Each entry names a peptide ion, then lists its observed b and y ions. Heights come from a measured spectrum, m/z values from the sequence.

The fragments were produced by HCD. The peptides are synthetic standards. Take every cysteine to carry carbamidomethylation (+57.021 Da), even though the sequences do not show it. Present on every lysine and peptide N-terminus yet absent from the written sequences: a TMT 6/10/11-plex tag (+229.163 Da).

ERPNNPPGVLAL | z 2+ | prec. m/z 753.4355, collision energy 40
-----
[132.102,20] [y(1)]
[203.139,16] [y(2)]
[359.213,7] [b(1)]
[469.256,45] [b(6)++]
[515.314,13] [b(2)]
[517.783,18] [b(7)++]
[546.293,100] [b(8)++]
[569.366,12] [y(6)]
[595.828,38] [b(9)++]
[652.370,10] [b(10)++]
[666.419,13] [y(7)]
[726.410,8] [b(4)]
[840.453,25] [b(5)]
[1091.579,14] [b(8)]
[1190.648,9] [b(9)]
-----

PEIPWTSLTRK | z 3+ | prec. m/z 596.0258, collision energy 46
-----
[327.223,1] [b(1)]
[373.758,1] [y(4)++]
[376.276,37] [y(1)]
[417.274,2] [y(5)++]
[456.266,100] [b(2)]
[467.798,1] [y(6)++]
[532.377,3] [y(2)]
[560.837,2] [y(7)++]
[569.350,72] [b(3)]
[609.364,18] [y(8)++]
[633.424,3] [y(3)]
[665.906,3] [y(9)++]
[666.402,7] [b(4)]
[746.509,2] [y(4)]
[833.541,6] [y(5)]
[852.482,6] [b(5)]
[934.588,7] [y(6)]
[953.529,2] [b(6)]
[1040.561,2] [b(7)]
[1120.668,7] [y(7)]
[1217.720,43] [y(8)]
[1330.804,3] [y(9)]
[1459.847,3] [y(10)]
-----

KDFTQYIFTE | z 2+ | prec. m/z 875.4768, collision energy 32
-----
[148.060,4] [y(1)]
[249.108,14] [y(2)]
[396.177,4] [y(3)]
[539.818,63] [b(5)++]
[587.428,3] [b(1)]
[621.350,100] [b(6)++]
[677.892,49] [b(7)++]
[702.455,4] [b(2)]
[751.426,12] [b(8)++]
[801.950,3] [b(9)++]
[849.523,1] [b(3)]
[950.571,2] [b(4)]
[1078.630,4] [b(5)]
[1241.693,4] [b(6)]
[1354.777,2] [b(7)]
-----

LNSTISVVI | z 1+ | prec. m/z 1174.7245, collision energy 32
-----
[343.254,23] [b(1)]
[457.297,19] [b(2)]
[544.329,22] [b(3)]
[645.377,76] [b(4)]
[758.461,68] [b(5)]
[845.493,100] [b(6)]
[944.561,61] [b(7)]
[1043.630,49] [b(8)]
-----